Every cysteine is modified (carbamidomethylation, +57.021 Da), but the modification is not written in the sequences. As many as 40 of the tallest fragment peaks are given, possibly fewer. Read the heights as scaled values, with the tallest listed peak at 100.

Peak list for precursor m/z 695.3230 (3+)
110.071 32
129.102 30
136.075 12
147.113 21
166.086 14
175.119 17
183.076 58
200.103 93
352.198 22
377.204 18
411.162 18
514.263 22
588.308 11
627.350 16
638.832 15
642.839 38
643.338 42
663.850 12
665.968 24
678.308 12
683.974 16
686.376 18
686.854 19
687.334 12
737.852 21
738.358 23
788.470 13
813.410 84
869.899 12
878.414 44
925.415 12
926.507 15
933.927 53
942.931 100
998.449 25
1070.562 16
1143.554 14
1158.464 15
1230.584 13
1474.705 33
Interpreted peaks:
mz,ion
942.931,y17²⁺
200.103,b2
813.410,y7
183.076,b2-NH3
933.927,y17-H2O²⁺
878.414,y16²⁺
1474.705,y13
110.071,Imm-H
129.102,y1-H2O
998.449,y18-NH3²⁺
738.358,y13²⁺ isotope
352.198,int. LHT
514.263,y4
737.852,y13²⁺
147.113,y1
411.162,int. EGSH
377.204,y3
1070.562,y10
627.350,y5
1158.464,b11
926.507,y8
1230.584,y11
869.899,y16-NH3²⁺
Possible sequences:
* AQEGSHPFCGSIGELHTEK (0.99)
Chemical formula: C88H134N26O31S
Monoisotopic mass: 2082.9429 Da
Mass error: +2.0 ppm
Explained intensity: 72%
Bonds covered: 11 of 18
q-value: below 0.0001

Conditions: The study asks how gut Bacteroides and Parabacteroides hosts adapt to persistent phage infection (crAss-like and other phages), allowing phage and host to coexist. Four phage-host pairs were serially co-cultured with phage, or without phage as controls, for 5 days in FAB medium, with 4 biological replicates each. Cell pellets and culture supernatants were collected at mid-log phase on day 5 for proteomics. Proteolytic enzyme: trypsin. The fragmentation method was HCD, and the measurements were made on Orbitrap Exploris 480.